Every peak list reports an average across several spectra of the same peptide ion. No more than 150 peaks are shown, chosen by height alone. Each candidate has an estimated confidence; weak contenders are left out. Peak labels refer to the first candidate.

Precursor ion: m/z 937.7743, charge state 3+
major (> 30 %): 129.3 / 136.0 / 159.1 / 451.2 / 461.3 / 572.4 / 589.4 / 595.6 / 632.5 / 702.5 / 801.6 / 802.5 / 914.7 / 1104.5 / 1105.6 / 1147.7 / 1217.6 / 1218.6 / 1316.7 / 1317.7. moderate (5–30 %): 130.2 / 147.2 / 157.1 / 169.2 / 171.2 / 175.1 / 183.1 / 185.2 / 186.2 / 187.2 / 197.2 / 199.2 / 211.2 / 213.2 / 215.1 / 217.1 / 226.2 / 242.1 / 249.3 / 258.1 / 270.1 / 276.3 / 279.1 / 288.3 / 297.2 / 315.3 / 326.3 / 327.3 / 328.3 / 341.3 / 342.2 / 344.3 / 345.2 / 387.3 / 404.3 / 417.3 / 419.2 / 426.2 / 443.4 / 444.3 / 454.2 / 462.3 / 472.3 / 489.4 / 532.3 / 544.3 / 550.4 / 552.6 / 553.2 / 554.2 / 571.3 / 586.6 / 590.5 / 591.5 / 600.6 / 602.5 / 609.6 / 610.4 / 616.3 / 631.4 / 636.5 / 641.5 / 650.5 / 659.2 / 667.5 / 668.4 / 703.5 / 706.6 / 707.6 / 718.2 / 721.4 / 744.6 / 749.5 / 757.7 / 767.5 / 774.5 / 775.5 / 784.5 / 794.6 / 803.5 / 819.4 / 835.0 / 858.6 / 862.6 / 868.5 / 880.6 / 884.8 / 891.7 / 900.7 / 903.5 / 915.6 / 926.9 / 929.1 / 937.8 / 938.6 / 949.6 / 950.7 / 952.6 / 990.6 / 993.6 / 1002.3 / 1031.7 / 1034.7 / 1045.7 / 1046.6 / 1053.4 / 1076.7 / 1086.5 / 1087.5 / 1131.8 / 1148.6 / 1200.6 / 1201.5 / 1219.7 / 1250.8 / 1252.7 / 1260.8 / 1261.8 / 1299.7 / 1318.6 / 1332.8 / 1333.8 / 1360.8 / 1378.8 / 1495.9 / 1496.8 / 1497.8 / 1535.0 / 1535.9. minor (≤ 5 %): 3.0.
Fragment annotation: imm. Y 136.0 | y1 147.2 | imm. W 159.1 | y2 276.3 | y3-NH3 387.3 | y3 404.3 | a3 451.2 | y4 461.3 | y4 iso1 462.3 | y5-NH3 572.4 | y5 589.4 | y11++ or b9++ 609.6 | b4 616.3 | y6 702.5 | y6 iso1 703.5 | y7 801.6 | b6 903.5 | y8 914.7 | y8 iso1 915.6 | b15++ 949.6 | b7 990.6 | y9 1045.7 | y9 iso1 1046.6 | b8-H2O 1086.5 | b8-NH3 1087.5 | b8 1104.5 | b8 iso1 1105.6 | b9-NH3 1200.6 | b9-NH3 iso1 1201.5 | b9 or y11 1217.6 | b10-NH3 1299.7 | b10 1316.7 | b10 iso1 1317.7 | y12 1332.8 | y12 iso1 1333.8 | y13 1495.9 | y13 iso1 1496.8
Possible sequences:
  WYEHWTSNLVYDGDMIVLQGQEK: 0.99
Mods: none
Calculated mass: 2810.3010 Da
Matched intensity: 39%
Cleavages seen: 15 of 22
Order not fixed by the main ion series: W1-H4, W5-T6, L9-V10, D12-D14

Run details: Source organism: Zea mays. The spectra were recorded with HCD fragmentation. Fragment tolerance: 0.5 m/z.